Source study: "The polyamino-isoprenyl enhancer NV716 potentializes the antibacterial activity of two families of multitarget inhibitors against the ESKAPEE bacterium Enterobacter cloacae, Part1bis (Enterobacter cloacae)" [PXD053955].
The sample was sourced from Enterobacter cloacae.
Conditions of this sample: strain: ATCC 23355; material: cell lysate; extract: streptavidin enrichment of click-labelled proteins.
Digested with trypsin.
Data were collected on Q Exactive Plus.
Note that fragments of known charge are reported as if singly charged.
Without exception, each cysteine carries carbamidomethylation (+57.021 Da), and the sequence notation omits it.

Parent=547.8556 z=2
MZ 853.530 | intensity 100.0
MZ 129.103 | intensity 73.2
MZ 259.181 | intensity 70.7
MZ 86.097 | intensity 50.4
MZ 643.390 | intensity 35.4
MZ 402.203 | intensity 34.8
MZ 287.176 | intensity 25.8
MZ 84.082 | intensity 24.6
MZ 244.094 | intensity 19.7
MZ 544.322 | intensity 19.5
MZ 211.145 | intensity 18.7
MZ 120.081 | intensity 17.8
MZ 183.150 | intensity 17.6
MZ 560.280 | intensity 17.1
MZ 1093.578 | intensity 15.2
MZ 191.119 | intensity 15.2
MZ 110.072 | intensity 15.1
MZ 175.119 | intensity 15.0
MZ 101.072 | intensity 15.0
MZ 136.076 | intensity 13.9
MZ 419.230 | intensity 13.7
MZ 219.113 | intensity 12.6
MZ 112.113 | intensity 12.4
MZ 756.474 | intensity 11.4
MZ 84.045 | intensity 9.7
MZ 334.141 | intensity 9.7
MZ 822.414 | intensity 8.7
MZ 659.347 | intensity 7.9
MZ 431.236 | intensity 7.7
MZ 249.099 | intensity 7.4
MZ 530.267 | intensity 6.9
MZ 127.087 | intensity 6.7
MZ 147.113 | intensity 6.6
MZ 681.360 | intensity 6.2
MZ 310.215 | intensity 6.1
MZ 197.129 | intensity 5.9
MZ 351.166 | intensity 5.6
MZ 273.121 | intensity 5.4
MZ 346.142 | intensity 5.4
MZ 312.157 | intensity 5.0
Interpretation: KIPLVIANAR
Probability: 0.99
Other contenders: none
Mods: none | Monoisotopic mass: 1093.6972 Da | Precursor error: -0.5 ppm | Share of listed intensity explained: 35% | Measured neutral mass: 1093.697 Da | Residues the ladder does not order: K1-I2, A7-A9
Assigned peaks: 84.082: immonium K-NH3; 86.097: immonium L/I; 175.119: y1+; 310.215: PLV internal; 431.236: y4+; 544.322: y5+; 643.390: y6+; 756.474: y7+; 853.530: y8+